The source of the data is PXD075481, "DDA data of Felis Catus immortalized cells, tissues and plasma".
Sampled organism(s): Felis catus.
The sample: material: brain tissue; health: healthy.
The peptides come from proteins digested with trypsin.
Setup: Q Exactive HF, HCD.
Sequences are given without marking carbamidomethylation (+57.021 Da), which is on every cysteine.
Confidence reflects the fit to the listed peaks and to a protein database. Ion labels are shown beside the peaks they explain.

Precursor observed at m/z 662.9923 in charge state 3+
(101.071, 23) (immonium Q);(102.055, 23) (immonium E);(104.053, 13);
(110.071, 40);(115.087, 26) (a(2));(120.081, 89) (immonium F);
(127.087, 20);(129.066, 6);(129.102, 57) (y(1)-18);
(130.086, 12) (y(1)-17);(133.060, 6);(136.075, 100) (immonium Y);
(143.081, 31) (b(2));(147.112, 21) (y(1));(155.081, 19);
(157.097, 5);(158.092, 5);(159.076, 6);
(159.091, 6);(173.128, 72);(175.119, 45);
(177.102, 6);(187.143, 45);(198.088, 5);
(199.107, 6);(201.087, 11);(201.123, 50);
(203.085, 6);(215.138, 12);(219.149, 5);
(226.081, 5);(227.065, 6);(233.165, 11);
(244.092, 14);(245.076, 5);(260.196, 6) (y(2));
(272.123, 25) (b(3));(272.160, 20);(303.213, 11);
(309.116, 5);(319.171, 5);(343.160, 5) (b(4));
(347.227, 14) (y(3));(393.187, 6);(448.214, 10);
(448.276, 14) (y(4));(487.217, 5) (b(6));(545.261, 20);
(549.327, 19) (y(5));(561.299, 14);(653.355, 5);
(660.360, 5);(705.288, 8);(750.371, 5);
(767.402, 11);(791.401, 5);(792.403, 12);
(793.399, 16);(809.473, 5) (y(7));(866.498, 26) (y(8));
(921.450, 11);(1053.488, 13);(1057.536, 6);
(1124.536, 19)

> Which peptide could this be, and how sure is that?
#1 AAEASGVEDQYGFLTTSIK (prob. 0.99)

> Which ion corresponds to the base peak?
The peak at m/z 136.075 belongs to immonium Y, i.e. the immonium ion of tyrosine.

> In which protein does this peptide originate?
Microtubule associated protein 1B (MAP1B, A0ABI7Y8G7), residues 1052 to 1070.

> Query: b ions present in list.
b2, b3, b4 and b6.